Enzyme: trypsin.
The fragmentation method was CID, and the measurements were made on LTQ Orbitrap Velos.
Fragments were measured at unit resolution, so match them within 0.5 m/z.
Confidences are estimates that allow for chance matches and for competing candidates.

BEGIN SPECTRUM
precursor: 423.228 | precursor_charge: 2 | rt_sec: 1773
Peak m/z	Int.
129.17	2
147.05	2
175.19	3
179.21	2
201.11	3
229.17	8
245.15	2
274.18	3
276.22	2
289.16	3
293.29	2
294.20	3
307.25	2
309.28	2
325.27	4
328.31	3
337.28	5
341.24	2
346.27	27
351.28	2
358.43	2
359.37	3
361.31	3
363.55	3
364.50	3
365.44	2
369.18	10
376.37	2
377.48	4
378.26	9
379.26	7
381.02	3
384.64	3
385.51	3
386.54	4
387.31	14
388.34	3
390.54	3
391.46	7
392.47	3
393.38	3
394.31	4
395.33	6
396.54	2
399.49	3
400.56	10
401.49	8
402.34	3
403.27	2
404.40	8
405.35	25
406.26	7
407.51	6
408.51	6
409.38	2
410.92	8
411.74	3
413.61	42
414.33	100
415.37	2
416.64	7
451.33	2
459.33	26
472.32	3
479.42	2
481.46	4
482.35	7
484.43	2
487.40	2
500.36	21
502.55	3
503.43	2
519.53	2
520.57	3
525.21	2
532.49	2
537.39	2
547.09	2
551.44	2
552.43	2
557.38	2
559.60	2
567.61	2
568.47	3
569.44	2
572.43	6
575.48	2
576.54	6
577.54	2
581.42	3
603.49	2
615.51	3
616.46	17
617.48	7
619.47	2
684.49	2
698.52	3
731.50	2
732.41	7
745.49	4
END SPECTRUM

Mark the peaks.
y(1) at 175.19 | b(3) at 274.18 | y(2) at 289.16 | y(3) at 346.27 | b(4)-H2O at 369.18 | b(4) at 387.31 | b(4) isotope at 388.34 | precursor-H2O 2+ at 414.33 | y(4) at 459.33 | b(5)-H2O at 482.35 | b(5) at 500.36 | b(6) at 557.38 | y(5) at 572.43

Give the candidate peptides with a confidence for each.
GDTILGNR 0.99

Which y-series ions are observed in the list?
y1, y2, y3, y4 and y5.

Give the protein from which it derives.
non-specific serine/threonine protein kinase (stk, Q182R7), residues 2 to 9.

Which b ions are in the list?
b3, b4, b5 and b6.